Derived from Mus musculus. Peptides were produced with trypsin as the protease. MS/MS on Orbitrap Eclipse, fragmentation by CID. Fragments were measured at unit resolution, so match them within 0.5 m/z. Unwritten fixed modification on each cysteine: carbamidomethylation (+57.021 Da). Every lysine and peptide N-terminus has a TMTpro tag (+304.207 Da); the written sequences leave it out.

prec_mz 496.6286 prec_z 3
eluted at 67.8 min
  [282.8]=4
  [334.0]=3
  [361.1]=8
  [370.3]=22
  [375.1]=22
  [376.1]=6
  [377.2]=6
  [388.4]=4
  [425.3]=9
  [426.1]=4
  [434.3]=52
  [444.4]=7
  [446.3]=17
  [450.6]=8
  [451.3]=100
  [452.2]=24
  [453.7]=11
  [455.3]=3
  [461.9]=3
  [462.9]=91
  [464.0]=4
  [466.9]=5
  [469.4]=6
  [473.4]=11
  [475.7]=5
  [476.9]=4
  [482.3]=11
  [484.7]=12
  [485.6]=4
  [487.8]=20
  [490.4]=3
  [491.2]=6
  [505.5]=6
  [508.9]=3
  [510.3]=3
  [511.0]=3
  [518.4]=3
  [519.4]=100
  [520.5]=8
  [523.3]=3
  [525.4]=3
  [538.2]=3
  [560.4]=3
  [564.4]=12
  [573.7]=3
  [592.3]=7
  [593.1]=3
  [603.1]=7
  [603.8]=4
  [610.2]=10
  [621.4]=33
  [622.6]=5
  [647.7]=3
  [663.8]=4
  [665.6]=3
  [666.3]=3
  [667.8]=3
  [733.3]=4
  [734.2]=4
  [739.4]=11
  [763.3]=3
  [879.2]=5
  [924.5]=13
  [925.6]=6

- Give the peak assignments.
  451.3 [y1], 519.4 [b7(2+)], 462.9 [b6(2+)], 434.3 [b5(2+)], 621.4 [y3], 452.2 [y1 13C], 375.1 [y4(2+)], 370.3 [b4(2+)], 924.5 [b6], 564.4 [y2], 739.4 [b4], 453.7 [b6-H2O(2+)], 425.3 [b5-H2O(2+)], 361.1 [b4-H2O(2+)], 592.3 [b3], 491.2 [b2], 925.6 [b6 13C], 622.6 [y3 13C]

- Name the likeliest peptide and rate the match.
  #1 ADTFQGLK [very high]

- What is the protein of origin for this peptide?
  Prolargin (Prelp, Q9JK53), residues 210 to 217.

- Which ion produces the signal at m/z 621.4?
  The ion y3 gives the peak at m/z 621.4; it corresponds to the last 3 residues (GLK), charge 1+.

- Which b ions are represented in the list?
  b2, b3, b4, b5, b6 and b7.